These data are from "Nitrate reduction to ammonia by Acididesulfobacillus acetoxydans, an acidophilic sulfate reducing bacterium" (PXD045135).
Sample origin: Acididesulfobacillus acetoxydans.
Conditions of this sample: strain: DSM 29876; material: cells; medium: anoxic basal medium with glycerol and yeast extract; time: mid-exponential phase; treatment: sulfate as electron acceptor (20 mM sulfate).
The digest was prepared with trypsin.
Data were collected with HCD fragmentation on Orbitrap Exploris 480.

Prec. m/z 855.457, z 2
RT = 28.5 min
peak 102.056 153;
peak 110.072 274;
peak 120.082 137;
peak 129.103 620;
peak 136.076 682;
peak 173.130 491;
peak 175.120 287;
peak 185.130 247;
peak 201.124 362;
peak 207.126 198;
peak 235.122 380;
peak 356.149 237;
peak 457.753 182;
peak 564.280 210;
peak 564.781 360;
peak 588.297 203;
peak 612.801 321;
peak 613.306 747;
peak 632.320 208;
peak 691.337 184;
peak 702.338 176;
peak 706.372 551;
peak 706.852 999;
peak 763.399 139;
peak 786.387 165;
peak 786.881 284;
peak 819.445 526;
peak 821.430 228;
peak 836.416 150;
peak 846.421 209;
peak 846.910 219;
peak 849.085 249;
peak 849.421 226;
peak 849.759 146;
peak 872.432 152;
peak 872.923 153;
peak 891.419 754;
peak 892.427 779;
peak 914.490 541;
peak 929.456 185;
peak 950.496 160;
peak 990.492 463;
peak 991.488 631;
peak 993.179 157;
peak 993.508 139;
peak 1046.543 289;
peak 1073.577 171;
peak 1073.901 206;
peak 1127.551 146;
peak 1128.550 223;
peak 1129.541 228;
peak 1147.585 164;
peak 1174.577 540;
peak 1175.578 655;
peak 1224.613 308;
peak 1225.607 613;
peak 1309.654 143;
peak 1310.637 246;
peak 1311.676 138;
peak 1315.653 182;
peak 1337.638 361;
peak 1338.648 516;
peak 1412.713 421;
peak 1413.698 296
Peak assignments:
y1: 175.120
y6: 702.338
y12: 1315.653
y13: 1412.713
y13^2: 706.852
y14^2: 763.399
b2: 185.130
immonium E: 102.056
immonium H: 110.072
immonium F: 120.082
Possible identities:
#1 IAIPSNGELLDAHFGR (confidence 90%)
PTMs: none; Chemical formula: C76H120N22O23; Bonds covered: 5 of 15; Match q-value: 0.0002; Protein: Dinitrogenase iron-molybdenum cofactor (DEACI_1028, A0A8S0Y279); Protein positions: 6-21; Residues whose order the peaks leave open: I1-A2, S5-L10, D11-G15